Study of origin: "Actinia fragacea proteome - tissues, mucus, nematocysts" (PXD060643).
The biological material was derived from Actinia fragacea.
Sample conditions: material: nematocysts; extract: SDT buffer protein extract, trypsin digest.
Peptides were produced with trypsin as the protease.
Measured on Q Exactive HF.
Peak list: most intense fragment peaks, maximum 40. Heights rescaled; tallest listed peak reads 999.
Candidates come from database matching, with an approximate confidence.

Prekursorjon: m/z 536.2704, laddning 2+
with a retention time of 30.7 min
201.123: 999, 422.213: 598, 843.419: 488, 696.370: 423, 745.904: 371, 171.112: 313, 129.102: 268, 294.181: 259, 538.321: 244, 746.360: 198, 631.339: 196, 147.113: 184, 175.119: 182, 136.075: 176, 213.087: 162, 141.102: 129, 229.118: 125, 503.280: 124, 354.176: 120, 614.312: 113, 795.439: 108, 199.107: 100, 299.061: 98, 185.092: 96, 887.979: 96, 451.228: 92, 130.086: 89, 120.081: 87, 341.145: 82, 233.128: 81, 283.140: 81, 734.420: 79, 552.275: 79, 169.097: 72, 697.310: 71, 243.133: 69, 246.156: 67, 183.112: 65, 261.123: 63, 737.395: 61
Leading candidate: DIPDQGALDK
Confidence: confident, 99%
Modifications: none | Molecular formula: C45H74N12O18 | Cleavages seen: 6 of 9
Peak assignments:
201.123: 999 (a2+), 422.213: 598 (y8++), 843.419: 488 (y8+), 696.370: 423 (unknown), 745.904: 371 (unknown), 171.112: 313 (unknown), 129.102: 268 (y1-H2O+), 294.181: 259 (unknown), 538.321: 244 (unknown), 746.360: 198 (y7+), 631.339: 196 (y6+), 147.113: 184 (y1+), 175.119: 182 (unknown), 136.075: 176 (unknown), 213.087: 162 (internal-PD), 141.102: 129 (unknown), 229.118: 125 (b2+), 503.280: 124 (y5+), 354.176: 120 (unknown), 614.312: 113 (y6-NH3+), 795.439: 108 (unknown), 199.107: 100 (unknown), 299.061: 98 (unknown), 185.092: 96 (internal-PD-CO), 887.979: 96 (unknown), 451.228: 92 (unknown), 130.086: 89 (y1-NH3+), 120.081: 87 (unknown), 341.145: 82 (internal-PDQ), 233.128: 81 (unknown), 283.140: 81 (unknown), 734.420: 79 (unknown), 552.275: 79 (unknown), 169.097: 72 (unknown), 697.310: 71 (b7+), 243.133: 69 (unknown), 246.156: 67 (unknown), 183.112: 65 (unknown), 261.123: 63 (unknown), 737.395: 61 (unknown)